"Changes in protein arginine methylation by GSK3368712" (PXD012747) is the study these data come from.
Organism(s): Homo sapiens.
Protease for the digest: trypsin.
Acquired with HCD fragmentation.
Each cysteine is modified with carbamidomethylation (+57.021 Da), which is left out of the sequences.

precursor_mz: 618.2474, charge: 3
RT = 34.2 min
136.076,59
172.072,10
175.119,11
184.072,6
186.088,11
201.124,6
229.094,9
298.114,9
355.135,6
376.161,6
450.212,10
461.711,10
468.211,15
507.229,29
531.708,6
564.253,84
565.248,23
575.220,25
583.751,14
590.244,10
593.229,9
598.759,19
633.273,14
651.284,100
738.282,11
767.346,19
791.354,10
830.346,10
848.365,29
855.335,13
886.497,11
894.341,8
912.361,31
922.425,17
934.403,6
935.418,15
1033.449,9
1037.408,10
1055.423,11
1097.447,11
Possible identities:
#1 GGGGSGGYYGQGGM[Oxidation]SGGGW[Dioxidation]R, 0.90
Precursor error: -1.5 ppm | Intensity explained: 73% | Backbone bonds with an ion: 12 of 19 | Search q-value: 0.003 | Taxon: Homo sapiens | Measured neutral mass: 1851.720 Da | Order not fixed by the main ion series: S5-Y8, G10-Q11, G18-W19
Marked peaks:
| m/z | ion |
|---|---|
| 651.284 | y6 |
| 564.253 | y5 |
| 136.076 | imm. Y |
| 912.361 | y9 |
| 848.365 | y9-CH4SO |
| 507.229 | y4 |
| 575.220 | b8-H2O |
| 633.273 | y6-H2O |
| 855.335 | y8 |
| 175.119 | y1 |
| 738.282 | b9-H2O |
| 186.088 | internal GQ |
| 1097.447 | y11 |
| 1055.423 | b13 |
| 172.072 | b3 |
| 450.212 | y3 |
| 1037.408 | b13-H2O |
| 1033.449 | y11-CH4SO |
| 593.229 | b8 |
| 229.094 | b4 |
| 298.114 | b5-H2O |
| 894.341 | y9-H2O |
| 376.161 | y2-NH3 |
| 355.135 | b6-H2O |